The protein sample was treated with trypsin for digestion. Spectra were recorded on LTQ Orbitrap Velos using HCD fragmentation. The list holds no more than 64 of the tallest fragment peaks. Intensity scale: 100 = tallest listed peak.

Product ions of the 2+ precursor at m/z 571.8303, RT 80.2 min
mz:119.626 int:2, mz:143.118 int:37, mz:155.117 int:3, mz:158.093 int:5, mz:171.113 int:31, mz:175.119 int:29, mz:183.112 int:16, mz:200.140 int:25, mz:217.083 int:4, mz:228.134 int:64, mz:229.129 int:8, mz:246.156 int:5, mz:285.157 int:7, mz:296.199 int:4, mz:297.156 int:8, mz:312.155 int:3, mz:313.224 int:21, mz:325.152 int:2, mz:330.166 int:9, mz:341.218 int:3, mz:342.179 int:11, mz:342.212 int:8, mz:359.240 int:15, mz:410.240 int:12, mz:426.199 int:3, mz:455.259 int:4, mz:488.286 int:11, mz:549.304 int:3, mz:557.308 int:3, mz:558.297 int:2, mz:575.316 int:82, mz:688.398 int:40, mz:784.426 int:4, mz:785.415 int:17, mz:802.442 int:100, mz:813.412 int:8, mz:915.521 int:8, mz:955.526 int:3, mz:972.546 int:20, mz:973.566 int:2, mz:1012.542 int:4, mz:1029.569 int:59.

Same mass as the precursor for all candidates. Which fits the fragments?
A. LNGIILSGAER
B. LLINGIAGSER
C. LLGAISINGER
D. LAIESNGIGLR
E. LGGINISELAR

E, namely LGGINISELAR.

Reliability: 99%
Interpreted peaks: 143.118 -> a2+, 158.093 -> y1-NH3+, 171.113 -> b2+, 175.119 -> y1+, 200.140 -> a3+, 217.083 -> internal-SE, 228.134 -> b3+, 229.129 -> y2-NH3+, 246.156 -> y2+, 285.157 -> internal-GIN, 312.155 -> internal-ISE-H2O, 313.224 -> a4+, 330.166 -> internal-ISE, 341.218 -> b4+, 342.179 -> internal-GGIN, 342.212 -> y3-NH3+, 359.240 -> y3+, 455.259 -> b5+, 488.286 -> y4+, 557.308 -> y5-H2O+, 575.316 -> y5+, 688.398 -> y6+, 784.426 -> b8+, 785.415 -> y7-NH3+, 802.442 -> y7+, 915.521 -> y8+, 955.526 -> y9-NH3+, 972.546 -> y9+, 1012.542 -> y10-NH3+, 1029.569 -> y10+